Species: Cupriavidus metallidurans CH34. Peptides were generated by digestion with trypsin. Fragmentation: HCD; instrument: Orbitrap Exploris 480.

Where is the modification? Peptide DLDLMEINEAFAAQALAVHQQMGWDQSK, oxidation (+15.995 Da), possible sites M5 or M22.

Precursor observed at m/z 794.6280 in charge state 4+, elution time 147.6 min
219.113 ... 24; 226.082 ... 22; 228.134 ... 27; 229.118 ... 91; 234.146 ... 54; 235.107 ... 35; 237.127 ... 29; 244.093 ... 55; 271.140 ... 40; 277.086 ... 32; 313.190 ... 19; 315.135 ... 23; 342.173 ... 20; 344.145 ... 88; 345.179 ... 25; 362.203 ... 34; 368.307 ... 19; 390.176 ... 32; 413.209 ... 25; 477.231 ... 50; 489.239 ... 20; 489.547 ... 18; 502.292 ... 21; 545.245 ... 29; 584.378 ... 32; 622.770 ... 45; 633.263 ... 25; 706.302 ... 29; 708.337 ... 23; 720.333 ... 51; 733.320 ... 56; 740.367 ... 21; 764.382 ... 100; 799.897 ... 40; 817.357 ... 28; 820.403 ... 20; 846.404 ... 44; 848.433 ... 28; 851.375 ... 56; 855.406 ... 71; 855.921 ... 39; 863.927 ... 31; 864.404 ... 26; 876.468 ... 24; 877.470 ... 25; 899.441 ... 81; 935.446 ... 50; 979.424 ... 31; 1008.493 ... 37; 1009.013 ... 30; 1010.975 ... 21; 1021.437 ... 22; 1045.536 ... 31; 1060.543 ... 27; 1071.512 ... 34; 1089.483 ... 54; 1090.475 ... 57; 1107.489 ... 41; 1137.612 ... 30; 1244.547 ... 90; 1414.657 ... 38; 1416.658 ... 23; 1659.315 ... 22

Ion evidence (y13 2+ at 764.382, y16 2+ at 899.441 and y10 at 1244.547) fits M5, not M22. It is on M5, making the peptide DLDLM[Oxidation]EINEAFAAQALAVHQQMGWDQSK.

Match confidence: 99%
Annotated peaks: y2 (234.146), y3 (362.203), y4 (477.231), y6 (720.333), y7 (851.375), y8 (979.424), y9 (1107.489), y10 (1244.547), y10 2+ (622.770), y12 (1414.657), y13 2+ (764.382), y14 2+ (799.897), y15 2+ (863.927), y16 2+ (899.441), y18 2+ (1008.493), y25 2+ (1416.658), b2 (229.118), b3 (344.145), b6 (733.320), b7 (846.404), b9 (1089.483), y3-NH3 (345.179), y9-NH3 (1090.475), y9-H2O 2+ (545.245), y15-NH3 2+ (855.406), internal AF (219.113), internal NE-H2O (226.082), internal IN (228.134), internal NE (244.093), internal AAQ (271.140), internal M[Oxidation]E (277.086), internal QAL (313.190), internal LDLM[Oxidation] (489.239)